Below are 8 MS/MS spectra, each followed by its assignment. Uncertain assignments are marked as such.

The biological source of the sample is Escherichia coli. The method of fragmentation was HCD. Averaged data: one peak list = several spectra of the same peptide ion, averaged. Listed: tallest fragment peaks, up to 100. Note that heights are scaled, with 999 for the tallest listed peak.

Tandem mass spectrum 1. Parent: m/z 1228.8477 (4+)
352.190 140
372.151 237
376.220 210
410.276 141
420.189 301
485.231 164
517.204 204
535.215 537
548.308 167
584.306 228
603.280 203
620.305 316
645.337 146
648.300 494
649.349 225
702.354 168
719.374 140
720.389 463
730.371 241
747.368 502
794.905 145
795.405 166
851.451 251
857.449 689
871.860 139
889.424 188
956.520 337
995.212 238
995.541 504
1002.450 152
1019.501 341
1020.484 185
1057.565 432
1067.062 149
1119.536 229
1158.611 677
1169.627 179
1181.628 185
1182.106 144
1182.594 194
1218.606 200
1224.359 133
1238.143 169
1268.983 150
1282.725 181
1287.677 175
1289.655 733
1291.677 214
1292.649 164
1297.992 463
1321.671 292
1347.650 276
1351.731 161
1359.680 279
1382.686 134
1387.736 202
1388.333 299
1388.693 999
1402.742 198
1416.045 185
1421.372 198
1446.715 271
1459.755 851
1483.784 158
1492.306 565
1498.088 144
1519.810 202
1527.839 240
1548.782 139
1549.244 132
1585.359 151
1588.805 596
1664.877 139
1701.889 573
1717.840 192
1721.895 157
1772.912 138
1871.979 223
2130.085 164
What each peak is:
  376.220 y3
  548.308 y5
  649.349 y6
  720.389 y7
  857.449 y8
  956.520 y9
  1057.565 y10
  1158.611 y11
  1289.655 y12
  645.337 y12^2
  1402.742 y13
  1459.755 y14
  1588.805 y15
  794.905 y15^2
  1701.889 y16
  851.451 y16^2
  1871.979 y18
  1067.062 y20^2
  1387.736 y26^2
  995.541 y28^3
  1664.877 y31^2
  1772.912 y33^2
  420.189 b4
  535.215 b5
  648.300 b6
  747.368 b7
  352.190 y7-NH3^2
  1483.784 y28-H2O^2
  1519.810 y29-NH3^2
  517.204 b5-H2O
  1002.450 b10-H2O
  620.305 a6
  719.374 a7
  1224.359 precursor-H2O^4
  372.151 int. AGQD
  410.276 int. PLAK
  795.405 y15^2 iso1
Suggested sequence: YAGQDIVSN[Deamidated]ASC[Carbamidomethyl]TTN[Deamidated]C[Carbamidomethyl]LAPLAKVIN[Deamidated]DNFGIIEGLMTTVHATTATQK 65%; else YAGQDIVSN[Deamidated]ASC[Carbamidomethyl]TTN[Deamidated]C[Carbamidomethyl]LAPLAKVINDN[Deamidated]FGIIEGLMTTVHATTATQK 15%; else YAGQDIVSN[Deamidated]ASC[Carbamidomethyl]TTNC[Carbamidomethyl]LAPLAKVIN[Deamidated]DN[Deamidated]FGIIEGLMTTVHATTATQK 15%; else YAGQDIVSNASC[Carbamidomethyl]TTN[Deamidated]C[Carbamidomethyl]LAPLAKVIN[Deamidated]DN[Deamidated]FGIIEGLMTTVHATTATQK 5%

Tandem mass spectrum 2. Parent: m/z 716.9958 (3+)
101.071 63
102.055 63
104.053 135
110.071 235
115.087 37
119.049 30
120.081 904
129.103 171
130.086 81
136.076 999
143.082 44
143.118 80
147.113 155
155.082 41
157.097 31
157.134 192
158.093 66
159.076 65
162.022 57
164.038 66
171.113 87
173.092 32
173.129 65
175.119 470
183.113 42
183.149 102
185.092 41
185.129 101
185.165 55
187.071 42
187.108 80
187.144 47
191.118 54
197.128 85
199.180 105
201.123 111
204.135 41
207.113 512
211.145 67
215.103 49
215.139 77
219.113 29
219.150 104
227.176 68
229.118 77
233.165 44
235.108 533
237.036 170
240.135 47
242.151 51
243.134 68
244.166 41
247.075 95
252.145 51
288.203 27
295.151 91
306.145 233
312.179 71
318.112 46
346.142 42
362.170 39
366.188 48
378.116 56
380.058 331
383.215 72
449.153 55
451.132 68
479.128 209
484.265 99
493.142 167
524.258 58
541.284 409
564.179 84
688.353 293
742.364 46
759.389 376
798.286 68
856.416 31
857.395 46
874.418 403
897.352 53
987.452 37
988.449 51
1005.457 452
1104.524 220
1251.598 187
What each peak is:
  175.119 y1
  312.179 y2
  383.215 y3
  484.265 y4
  541.284 y5
  688.353 y6
  759.389 y7
  874.418 y8
  1005.457 y9
  1104.524 y10
  1251.598 y11
  235.108 b2
  306.145 b3
  158.093 y1-NH3
  295.151 y2-NH3
  366.188 y3-NH3
  524.258 y5-NH3
  742.364 y7-NH3
  857.395 y8-NH3
  987.452 y9-H2O
  207.113 a2
  115.087 int. AA-CO
  143.082 int. AA
  155.082 int. TA-H2O
  157.134 int. AL-CO
  159.076 int. GT
  173.092 int. TA
  185.129 int. AL
  187.071 int. DA
  187.108 int. DV-CO
  191.118 int. AF-CO
  215.103 int. DV
  219.113 int. AF
  247.075 int. MD
  318.112 int. MDA
  346.142 int. VMD
  362.170 int. DVF
  104.053 imm. M
  110.071 imm. H
  120.081 imm. F
  136.076 imm. Y
Suggested sequence: YAALC[Hex]DVFVMDAFGTAHR 99%

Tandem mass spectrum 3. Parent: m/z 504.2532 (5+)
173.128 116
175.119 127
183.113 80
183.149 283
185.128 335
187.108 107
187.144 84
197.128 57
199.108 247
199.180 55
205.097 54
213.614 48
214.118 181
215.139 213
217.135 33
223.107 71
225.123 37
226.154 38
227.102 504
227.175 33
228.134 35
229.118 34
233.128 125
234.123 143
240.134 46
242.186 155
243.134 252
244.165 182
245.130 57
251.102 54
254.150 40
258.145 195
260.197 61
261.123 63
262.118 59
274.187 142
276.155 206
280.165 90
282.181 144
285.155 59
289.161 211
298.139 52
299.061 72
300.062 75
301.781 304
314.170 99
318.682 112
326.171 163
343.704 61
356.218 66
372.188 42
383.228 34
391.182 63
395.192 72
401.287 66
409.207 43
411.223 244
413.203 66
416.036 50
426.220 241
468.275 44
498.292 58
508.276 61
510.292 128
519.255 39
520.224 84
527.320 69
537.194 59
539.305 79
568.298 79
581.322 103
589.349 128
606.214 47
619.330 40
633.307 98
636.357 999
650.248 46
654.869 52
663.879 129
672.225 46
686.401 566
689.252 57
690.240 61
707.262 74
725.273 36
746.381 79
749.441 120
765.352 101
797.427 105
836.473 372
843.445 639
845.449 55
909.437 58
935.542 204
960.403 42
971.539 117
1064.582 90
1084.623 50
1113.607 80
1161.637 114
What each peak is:
  175.119 y1
  289.161 y3
  426.220 y4
  213.614 y4^2
  539.305 y5
  636.357 y6
  318.682 y6^2
  749.441 y7
  836.473 y8
  935.542 y9
  468.275 y9^2
  1064.582 y10
  1161.637 y11
  581.322 y11^2
  251.102 b2
  537.194 b5
  725.273 b7
  619.330 y6-NH3
  606.214 b6-H2O
  707.262 b7-H2O
  223.107 a2
  240.134 int. SAV-H2O
  258.145 int. SAV
  285.155 int. AVN
  326.171 int. PEV
  372.188 int. SAVN
  413.203 int. PEVS
Suggested sequence: YSDNGSTLSAVNFPEVSLPLHGGR 99%

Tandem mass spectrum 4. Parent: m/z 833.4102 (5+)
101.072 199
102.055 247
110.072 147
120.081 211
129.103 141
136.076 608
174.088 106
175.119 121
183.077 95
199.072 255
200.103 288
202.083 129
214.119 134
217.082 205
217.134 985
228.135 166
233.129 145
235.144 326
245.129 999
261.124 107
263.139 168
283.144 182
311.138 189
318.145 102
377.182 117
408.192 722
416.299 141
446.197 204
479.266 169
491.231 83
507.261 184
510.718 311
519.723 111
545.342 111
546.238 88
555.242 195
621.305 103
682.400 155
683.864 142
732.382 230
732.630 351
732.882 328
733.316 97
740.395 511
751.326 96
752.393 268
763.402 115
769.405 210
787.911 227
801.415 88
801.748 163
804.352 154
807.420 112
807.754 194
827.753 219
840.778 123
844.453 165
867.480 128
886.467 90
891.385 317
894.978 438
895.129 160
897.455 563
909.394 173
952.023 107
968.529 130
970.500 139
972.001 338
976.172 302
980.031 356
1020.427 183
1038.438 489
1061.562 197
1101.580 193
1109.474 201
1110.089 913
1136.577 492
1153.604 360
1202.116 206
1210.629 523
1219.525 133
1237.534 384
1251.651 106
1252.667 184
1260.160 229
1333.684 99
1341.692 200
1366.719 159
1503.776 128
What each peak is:
  416.299 y3
  545.342 y4
  682.400 y5
  867.480 y7
  968.529 y8
  1252.667 y11
  1366.719 y12
  683.864 y12^2
  1503.776 y13
  752.393 y13^2
  787.911 y14^2
  844.453 y15^2
  894.978 y16^2
  980.031 y18^2
  1061.562 y19^2
  1110.089 y20^2
  740.395 y20^3
  1153.604 y21^2
  769.405 y21^3
  1210.629 y22^2
  807.420 y22^3
  1260.160 y23^2
  1341.692 y24^2
  976.172 y26^3
  261.124 b2
  751.326 b8
  909.394 b10
  1038.438 b11
  1109.474 b12
  1237.534 b13
  129.103 y1-H2O
  886.467 y16-NH3^2
  1101.580 y20-NH3^2
  1202.116 y22-NH3^2
  1251.651 y23-NH3^2
  733.316 b8-H2O
  804.352 b9-H2O
  891.385 b10-H2O
  1020.427 b11-H2O
  1219.525 b13-H2O
  233.129 a2
  174.088 int. NS-CO
  199.072 int. SE-H2O
  200.103 int. AQ
  202.083 int. NS
  214.119 int. VN
  217.082 int. SE
  217.134 int. PF-CO
  228.135 int. NL
  235.144 int. YV-CO
  245.129 int. PF
  263.139 int. YV
  283.144 int. FY-CO
  311.138 int. FY
  318.145 int. PYG
  377.182 int. YVN
  408.192 int. PFY
  507.261 int. PFYV
  621.305 int. PFYVN
  101.072 imm. Q
  102.055 imm. E
  110.072 imm. H
  120.081 imm. F
  136.076 imm. Y
  807.754 y22^3 iso1
Suggested sequence: YPTAGSSSASEAQPFYVNSPYGITLAHNGNLTNAHELRK 90%; else PYTAGSSSASEAQPFYVNSPYGITLAHNGNLTNAHELRK 5%

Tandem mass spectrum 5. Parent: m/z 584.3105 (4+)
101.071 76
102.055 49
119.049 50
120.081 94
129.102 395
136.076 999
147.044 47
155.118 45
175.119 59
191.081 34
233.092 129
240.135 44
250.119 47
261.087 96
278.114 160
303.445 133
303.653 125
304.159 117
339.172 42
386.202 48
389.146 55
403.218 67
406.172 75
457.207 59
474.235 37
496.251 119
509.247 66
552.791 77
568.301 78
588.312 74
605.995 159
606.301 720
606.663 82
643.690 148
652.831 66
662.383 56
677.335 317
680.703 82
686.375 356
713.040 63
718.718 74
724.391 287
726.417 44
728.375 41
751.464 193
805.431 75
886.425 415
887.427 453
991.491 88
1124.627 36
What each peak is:
  175.119 y1
  509.247 y4
  606.301 y5
  303.653 y5^2
  677.335 y6
  339.172 y6^2
  805.431 y7
  403.218 y7^2
  991.491 y9
  496.251 y9^2
  552.791 y10^2
  588.312 y11^2
  652.831 y12^2
  568.301 y15^3
  605.995 y16^3
  643.690 y17^3
  686.375 y18^3
  724.391 y19^3
  278.114 b2
  406.172 b3
  261.087 b2-NH3
  389.146 b3-NH3
  250.119 a2
  386.202 int. GEKA
  101.071 imm. Q
  102.055 imm. E
  136.076 imm. Y
Suggested sequence: YNQLIRIEEALGEKAPYNGR 99%

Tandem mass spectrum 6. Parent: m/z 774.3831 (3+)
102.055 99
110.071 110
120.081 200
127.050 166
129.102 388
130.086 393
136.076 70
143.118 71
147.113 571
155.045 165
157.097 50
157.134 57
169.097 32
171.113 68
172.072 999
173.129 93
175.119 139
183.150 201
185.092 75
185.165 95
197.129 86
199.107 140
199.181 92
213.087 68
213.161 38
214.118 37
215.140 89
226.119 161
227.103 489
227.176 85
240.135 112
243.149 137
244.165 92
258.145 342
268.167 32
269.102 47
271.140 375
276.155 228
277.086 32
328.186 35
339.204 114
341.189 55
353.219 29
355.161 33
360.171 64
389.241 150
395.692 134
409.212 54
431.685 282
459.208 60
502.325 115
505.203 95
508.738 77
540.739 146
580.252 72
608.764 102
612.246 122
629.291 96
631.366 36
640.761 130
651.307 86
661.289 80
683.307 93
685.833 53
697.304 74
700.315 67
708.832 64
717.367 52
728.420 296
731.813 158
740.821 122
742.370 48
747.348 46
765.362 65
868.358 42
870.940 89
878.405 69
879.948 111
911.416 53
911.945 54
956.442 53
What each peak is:
  147.113 y1
  276.155 y2
  389.241 y3
  502.325 y4
  631.366 y5
  728.420 y6
  911.945 y16^2
  717.367 y19^3
  172.072 b2
  271.140 b3
  129.102 y1-H2O
  130.086 y1-NH3
  258.145 y2-H2O
  879.948 y16-CH4SO^2
  155.045 b2-NH3
  328.186 int. VID
  102.055 imm. E
Suggested sequence: GNVIDPLDM[Oxidation]VDGISLPELLEK and a potassium ion in place of a proton (+37.956 Da), position not fixed by the fragments 90%

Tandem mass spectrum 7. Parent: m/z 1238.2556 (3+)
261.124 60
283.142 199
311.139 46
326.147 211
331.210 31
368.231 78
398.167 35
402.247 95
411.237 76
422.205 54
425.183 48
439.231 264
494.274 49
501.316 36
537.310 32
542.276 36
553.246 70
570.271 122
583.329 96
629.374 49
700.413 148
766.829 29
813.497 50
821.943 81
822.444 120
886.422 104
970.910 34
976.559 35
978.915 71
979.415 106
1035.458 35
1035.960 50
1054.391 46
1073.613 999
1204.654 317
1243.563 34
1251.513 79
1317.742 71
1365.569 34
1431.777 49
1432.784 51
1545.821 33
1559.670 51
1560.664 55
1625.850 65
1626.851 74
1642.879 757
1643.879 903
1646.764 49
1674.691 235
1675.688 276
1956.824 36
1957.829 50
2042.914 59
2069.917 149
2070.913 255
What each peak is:
  331.210 y3
  402.247 y4
  501.316 y5
  629.374 y6
  700.413 y7
  813.497 y8
  976.559 y9
  1073.613 y10
  537.310 y10^2
  1204.654 y11
  1317.742 y12
  1431.777 y13
  311.139 b2
  425.183 b3
  886.422 b8
  1559.670 b15
  1674.691 b16
  1956.824 b19
  978.915 b19^2
  2069.917 b20
  1035.458 b20^2
  283.142 a2
  261.124 int. PY
  398.167 int. DPQG
  979.415 b19^2 iso1
  1035.960 b20^2 iso1
  1432.784 y13 iso1
  1560.664 b15 iso1
  1675.688 b16 iso1
  1957.829 b19 iso1
  2070.913 b20 iso1
Suggested sequence: YFNPVGAHPSGDMGEDPQGIPN[Deamidated]NLMPYIAQVAVGR 55%; else YFNPVGAHPSGDMGEDPQGIPNN[Deamidated]LMPYIAQVAVGR 35%; else YFNPVGAHPSGDMGEDPQ[Deamidated]GIPNNLMPYIAQVAVGR 5%

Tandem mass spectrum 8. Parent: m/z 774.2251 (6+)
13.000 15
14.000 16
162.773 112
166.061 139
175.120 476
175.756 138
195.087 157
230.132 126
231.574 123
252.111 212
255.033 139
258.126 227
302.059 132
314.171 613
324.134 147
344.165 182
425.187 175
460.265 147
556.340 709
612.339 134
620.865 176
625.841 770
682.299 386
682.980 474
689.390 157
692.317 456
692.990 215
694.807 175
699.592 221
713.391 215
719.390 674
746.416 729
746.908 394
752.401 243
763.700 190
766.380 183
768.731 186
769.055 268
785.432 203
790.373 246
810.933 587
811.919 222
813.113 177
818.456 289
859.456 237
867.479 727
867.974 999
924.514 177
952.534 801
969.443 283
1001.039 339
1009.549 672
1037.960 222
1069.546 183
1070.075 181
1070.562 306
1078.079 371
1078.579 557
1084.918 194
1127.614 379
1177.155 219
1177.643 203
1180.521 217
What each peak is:
  175.120 y1
  556.340 y9^2
  620.865 y10^2
  689.390 y11^2
  746.416 y12^2
  810.933 y13^2
  867.479 y14^2
  952.534 y16^2
  1078.579 y18^2
  719.390 y18^3
  752.401 y19^3
  1177.643 y20^2
  785.432 y20^3
  818.456 y21^3
  1084.918 y28^3
  258.126 b2
  682.299 b6
  1180.521 b11
  694.807 b13^2
  969.443 b18^2
  1037.960 b19^2
  692.317 b19^3
  612.339 y10-NH3^2
  1001.039 y17-H2O^2
  1070.075 y18-NH3^2
  230.132 a2
  195.087 int. HG
  252.111 int. NH
  324.134 int. HGE
  425.187 int. THGE
  746.908 y12^2 iso1
  867.974 y14^2 iso1
  1070.562 y18-NH3^2 iso1
Suggested sequence: WATHGEPSEANAHPHVSEHIVVVHN[Deamidated]GIIENHEPLREELKAR 50%; else WATHGEPSEAN[Deamidated]AHPHVSEHIVVVHNGIIENHEPLREELKAR 35%